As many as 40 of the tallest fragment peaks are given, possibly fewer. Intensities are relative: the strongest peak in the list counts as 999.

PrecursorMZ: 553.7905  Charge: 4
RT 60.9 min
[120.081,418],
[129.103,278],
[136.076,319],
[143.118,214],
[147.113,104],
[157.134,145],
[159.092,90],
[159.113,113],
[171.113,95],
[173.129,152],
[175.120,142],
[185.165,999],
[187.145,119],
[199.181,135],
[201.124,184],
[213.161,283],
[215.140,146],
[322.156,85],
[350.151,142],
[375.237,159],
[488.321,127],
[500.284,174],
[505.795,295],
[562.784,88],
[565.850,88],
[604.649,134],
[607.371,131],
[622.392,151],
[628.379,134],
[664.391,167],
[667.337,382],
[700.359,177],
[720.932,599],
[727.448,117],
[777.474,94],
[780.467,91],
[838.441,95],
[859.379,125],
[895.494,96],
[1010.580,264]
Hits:
  LVGMHYEQLMPWVKPVER 0.90
Modifications: none
Elemental formula: C102H158N26O25S2
Error: -0.2 ppm
Explained intensity: 45%
Bond coverage: 8 of 17
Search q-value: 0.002
Cleavage: one end was not made by the enzyme
Marked peaks: 136.076 = immonium Y; 159.092 = immonium W; 175.120 = y1; 185.165 = a2; 213.161 = b2; 500.284 = y4; 505.795 = y8++; 604.649 = y14+++; 628.379 = y5; 667.337 = y16+++; 700.359 = y17+++; 727.448 = y6; 1010.580 = y8

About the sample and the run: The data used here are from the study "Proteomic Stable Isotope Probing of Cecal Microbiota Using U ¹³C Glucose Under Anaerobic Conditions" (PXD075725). The sample: organism: mouse cecal microbiota; treatment: 100% U-13C glucose labelling; medium: deoxygenated M9 medium with 0.3 g/L sodium thioglycolate; setting: anaerobic incubation. Peptides were produced with trypsin as the protease. The spectra come from Orbitrap Fusion Lumos, and fragmentation was by HCD.